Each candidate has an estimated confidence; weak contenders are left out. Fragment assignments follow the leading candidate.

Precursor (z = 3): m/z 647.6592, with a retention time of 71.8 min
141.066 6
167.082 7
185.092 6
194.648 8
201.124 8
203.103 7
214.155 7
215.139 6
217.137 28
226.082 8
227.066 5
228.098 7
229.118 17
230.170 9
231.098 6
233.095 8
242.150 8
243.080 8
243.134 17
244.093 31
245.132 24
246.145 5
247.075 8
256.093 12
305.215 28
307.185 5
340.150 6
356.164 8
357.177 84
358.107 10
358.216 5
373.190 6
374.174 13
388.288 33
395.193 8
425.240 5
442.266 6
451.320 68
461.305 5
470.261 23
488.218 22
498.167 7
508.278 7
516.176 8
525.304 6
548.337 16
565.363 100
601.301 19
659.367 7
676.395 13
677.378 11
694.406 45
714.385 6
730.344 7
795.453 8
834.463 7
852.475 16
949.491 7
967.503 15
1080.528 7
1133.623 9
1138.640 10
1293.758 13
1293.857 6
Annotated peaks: a2 (201.124); internal TE-CO (203.103); internal QL-CO (214.155); internal IE-CO (215.139); internal LM-CO (217.137); b2 (229.118); internal TE (231.098); internal QL (242.150); internal IE (243.134); internal DQ (244.093); internal LM (245.132); internal MD (247.075); intact tag (305.215); b3-NH3 (340.150); internal MIE-H2O (356.164); b3 (357.177); internal LMI (358.216); internal QLM (373.190); internal MIE (374.174); a4 (442.266); y1 (451.320); b4 (470.261); internal DQLM (488.218); y2-NH3 (548.337); y2 (565.363); b5 (601.301); y3-H2O (676.395); y3-NH3 (677.378); y3 (694.406); b6 (714.385); y4 (795.453); y5-H2O (834.463); y5 (852.475); y6-H2O (949.491); y6 (967.503); y7-H2O (1080.528)
Leading candidate: IDQLMIEMDGTENK(+304.21) [0.99]
Modifications: a TMTpro tag on K14; Chemical formula: C75[13C]7H138N18[15N]2O29S2; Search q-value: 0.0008; Order taken from the database: I1-D2, E7-M8

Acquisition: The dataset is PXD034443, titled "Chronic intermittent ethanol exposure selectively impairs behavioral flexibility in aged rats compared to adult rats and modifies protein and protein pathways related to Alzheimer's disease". Biological source: Rattus norvegicus. Recorded for this sample: material: hippocampus; time: young adult (8 weeks old at start); tmt mix: ethanol gavage and water gavage rats; fraction: 11. Proteolysis was carried out with trypsin. MS/MS acquired on Q Exactive HF.